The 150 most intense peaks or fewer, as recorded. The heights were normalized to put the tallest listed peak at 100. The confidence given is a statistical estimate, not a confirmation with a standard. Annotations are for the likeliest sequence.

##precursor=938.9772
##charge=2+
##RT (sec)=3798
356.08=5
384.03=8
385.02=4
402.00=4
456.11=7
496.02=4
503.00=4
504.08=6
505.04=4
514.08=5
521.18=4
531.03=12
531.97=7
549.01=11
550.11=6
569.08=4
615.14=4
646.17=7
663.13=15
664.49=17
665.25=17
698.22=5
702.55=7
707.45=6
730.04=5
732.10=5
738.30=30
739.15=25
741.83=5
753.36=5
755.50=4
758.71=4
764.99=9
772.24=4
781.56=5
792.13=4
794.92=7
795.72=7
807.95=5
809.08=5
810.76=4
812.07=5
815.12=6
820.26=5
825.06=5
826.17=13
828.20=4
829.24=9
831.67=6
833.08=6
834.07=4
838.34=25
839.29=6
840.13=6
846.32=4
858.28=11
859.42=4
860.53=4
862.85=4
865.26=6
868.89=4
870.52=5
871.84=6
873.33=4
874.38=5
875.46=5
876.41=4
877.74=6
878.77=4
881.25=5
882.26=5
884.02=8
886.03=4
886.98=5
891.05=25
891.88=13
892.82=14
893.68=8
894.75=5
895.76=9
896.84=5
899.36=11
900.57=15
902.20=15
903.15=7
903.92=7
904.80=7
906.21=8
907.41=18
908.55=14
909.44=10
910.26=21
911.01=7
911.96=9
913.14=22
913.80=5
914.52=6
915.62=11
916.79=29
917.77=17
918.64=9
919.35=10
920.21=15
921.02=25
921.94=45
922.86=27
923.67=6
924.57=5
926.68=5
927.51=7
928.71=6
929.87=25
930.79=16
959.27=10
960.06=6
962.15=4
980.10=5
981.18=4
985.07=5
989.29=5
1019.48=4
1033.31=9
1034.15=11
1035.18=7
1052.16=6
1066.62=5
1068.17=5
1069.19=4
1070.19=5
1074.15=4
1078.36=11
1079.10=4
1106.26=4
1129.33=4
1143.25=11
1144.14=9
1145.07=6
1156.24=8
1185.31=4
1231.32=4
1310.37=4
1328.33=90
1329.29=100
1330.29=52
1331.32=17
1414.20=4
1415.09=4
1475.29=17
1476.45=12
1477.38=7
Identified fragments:
  456.11 y4
  1328.33 y11
  738.30 y12++ +F
  895.76 y15++ +NSL
  646.17 b6
  929.87 p-H2O++
Match: SNSLFPYELQEITHAK
Certainty: firm, 99%
Other contenders: n/a
Theoretical neutral mass: 1875.9367 Da
Explained intensity: 11%
Backbone bonds with an ion: 5 of 15
Order taken from the database: N2-L4, Y7-I12, T13-K16

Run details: Digestion of the proteins employed trypsin. The data were collected using CID fragmentation. Fragments were measured at unit resolution, so match them within 0.5 m/z.